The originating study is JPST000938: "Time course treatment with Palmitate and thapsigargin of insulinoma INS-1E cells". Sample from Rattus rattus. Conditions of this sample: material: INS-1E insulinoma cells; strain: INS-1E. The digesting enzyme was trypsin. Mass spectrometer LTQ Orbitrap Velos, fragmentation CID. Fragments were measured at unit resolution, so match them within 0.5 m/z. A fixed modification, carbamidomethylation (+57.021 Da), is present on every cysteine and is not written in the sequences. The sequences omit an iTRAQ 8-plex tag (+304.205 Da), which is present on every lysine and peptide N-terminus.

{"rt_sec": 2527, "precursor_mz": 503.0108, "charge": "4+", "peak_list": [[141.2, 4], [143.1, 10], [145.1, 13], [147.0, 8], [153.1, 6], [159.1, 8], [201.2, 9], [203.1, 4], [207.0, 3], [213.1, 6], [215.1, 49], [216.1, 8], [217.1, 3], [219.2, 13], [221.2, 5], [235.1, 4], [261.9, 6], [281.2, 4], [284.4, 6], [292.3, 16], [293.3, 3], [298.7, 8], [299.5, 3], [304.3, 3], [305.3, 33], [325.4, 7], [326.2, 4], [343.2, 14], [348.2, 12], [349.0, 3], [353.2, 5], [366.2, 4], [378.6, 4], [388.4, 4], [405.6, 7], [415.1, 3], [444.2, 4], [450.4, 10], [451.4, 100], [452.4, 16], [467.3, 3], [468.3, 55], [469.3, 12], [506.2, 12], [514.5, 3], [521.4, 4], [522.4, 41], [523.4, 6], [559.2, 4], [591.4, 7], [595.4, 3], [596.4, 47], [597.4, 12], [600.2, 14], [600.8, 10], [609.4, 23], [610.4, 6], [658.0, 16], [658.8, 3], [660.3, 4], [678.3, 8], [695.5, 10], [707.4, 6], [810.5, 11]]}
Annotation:
m/z 451.4: y(1)
m/z 522.4: y(2)
m/z 609.4: y(3)
m/z 305.3: y(3)++
m/z 600.2: y(8)++
m/z 658.0: y(9)++
m/z 707.4: y(10)++
m/z 468.3: b(1)
m/z 596.4: b(2)
m/z 298.7: b(2)++
m/z 695.5: b(3)
m/z 348.2: b(3)++
m/z 810.5: b(4)
m/z 452.4: y(1) iso1
m/z 469.3: b(1) iso1
m/z 523.4: y(2) iso1
m/z 597.4: b(2) iso1
m/z 610.4: y(3) iso1
Best hit: YQVDPDACFSAK
Posterior probability: 99%
PTMs: only the fixed ones
Chemical formula: C75[13C]14H137N21[15N]2O27S
Precursor error: -2.2 ppm
Cleavages seen: 7 of 11
Neutral mass: 2008.014 Da